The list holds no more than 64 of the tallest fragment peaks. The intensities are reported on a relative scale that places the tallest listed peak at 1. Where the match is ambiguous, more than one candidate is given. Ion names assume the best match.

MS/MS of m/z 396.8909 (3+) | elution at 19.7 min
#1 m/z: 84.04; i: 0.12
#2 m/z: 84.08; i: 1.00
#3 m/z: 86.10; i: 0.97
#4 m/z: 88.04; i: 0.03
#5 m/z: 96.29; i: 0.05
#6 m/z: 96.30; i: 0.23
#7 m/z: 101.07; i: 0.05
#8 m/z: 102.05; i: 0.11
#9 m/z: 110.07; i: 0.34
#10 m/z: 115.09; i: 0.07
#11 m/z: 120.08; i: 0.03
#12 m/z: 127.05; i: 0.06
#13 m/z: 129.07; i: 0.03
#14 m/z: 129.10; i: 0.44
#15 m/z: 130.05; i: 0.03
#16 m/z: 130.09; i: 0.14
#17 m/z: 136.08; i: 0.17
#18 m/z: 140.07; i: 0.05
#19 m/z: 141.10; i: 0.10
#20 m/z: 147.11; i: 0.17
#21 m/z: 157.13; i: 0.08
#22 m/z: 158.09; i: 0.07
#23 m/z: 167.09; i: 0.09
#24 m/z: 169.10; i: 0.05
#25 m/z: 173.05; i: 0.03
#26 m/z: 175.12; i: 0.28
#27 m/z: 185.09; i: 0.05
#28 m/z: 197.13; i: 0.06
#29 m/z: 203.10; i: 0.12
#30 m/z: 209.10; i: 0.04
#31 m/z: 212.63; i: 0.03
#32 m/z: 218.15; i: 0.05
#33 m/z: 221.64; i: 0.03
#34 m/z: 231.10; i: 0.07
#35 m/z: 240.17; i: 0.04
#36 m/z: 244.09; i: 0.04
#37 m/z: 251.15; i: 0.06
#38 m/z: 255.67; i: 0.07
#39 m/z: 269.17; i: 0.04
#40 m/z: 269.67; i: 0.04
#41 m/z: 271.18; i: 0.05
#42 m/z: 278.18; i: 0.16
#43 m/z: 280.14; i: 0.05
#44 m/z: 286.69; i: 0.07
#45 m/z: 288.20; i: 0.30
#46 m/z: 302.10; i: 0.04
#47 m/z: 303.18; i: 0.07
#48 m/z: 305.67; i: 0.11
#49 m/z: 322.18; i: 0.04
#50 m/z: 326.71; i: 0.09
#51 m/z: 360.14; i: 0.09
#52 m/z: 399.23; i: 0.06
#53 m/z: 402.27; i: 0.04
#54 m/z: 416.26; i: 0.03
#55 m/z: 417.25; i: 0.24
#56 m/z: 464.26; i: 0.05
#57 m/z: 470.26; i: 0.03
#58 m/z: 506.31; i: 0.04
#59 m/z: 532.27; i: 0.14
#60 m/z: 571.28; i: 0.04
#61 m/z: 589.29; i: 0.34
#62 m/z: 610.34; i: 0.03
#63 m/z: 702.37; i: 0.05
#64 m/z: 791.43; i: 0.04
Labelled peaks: 175.12 is y1; 288.20 is y2; 417.25 is y3; 532.27 is y4; 589.29 is y5; 702.37 is y6; 129.10 is b2 2+; 158.09 is y1-NH3; 271.18 is y2-NH3; 399.23 is y3-H2O; 571.28 is y5-H2O; 240.17 is b2-NH3; 470.26 is b4-NH3; 302.10 is int. GDE; 84.04 is immonium E-H2O; 84.08 is immonium K-NH3; 86.10 is immonium L/I; 88.04 is immonium D; 102.05 is immonium E
Proposed peptide: KKTELGDELR (0.99)
Formula: C50H89N15O18; Intensity explained: 56%; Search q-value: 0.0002; Source protein: Tail-specific protease (prc, P23865); Protein's organism: Escherichia coli

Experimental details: The sample was sourced from Escherichia coli. Cleaved with trypsin. Run on Q Exactive, fragmented with HCD.